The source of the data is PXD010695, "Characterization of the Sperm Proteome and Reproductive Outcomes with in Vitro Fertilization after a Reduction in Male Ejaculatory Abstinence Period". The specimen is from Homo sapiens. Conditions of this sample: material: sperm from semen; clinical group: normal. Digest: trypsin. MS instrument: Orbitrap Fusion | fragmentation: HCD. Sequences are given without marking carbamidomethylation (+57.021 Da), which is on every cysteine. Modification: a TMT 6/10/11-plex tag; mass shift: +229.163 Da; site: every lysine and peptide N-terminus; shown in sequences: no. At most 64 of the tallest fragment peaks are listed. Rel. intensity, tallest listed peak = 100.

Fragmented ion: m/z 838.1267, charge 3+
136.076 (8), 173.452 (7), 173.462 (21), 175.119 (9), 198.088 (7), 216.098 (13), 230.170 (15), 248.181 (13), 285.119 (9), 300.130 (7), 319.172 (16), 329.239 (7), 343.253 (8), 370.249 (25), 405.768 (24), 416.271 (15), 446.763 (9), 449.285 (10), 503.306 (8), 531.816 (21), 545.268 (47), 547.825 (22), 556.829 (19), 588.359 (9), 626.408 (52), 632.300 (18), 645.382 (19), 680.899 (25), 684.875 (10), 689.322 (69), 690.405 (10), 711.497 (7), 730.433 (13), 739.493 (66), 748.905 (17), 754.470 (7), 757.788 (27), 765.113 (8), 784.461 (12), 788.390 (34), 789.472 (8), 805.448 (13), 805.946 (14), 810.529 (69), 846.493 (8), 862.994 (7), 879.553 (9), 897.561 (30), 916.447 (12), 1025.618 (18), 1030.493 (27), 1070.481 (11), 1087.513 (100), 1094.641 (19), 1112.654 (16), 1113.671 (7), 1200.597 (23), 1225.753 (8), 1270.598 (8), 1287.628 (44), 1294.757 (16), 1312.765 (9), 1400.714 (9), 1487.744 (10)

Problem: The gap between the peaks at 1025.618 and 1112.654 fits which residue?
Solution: The spacing of 87.036 matches serine (S), whose residue mass is 87.032.

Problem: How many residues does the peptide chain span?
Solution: 23 residues long.

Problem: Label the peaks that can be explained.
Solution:
175.119,y1
216.098,y4-NH3 2+
230.170,cleaved tag
300.130,int GNQ
319.172,y3
329.239,b1
416.271,b2
545.268,y5
626.408,b4
632.300,y6
689.322,y7
711.497,a5
739.493,b5
788.390,y8
810.529,b6
879.553,b7-H2O
897.561,b7
916.447,y9
1025.618,b8
1030.493,y10
1070.481,y11-NH3
1087.513,y11
1094.641,b9-H2O
1112.654,b9
1200.597,y12
1270.598,y13-NH3
1287.628,y13
1294.757,b11-H2O
1312.765,b11
1400.714,y14
1487.744,y15

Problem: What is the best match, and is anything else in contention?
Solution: VSPLLASQSLSIGNQVGSPESGR
ID confidence: firm

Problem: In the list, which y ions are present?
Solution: y1, y3, y5, y6, y7, y8, y9, y10, y11, y12, y13, y14 and y15.

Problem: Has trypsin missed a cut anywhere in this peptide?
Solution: None present.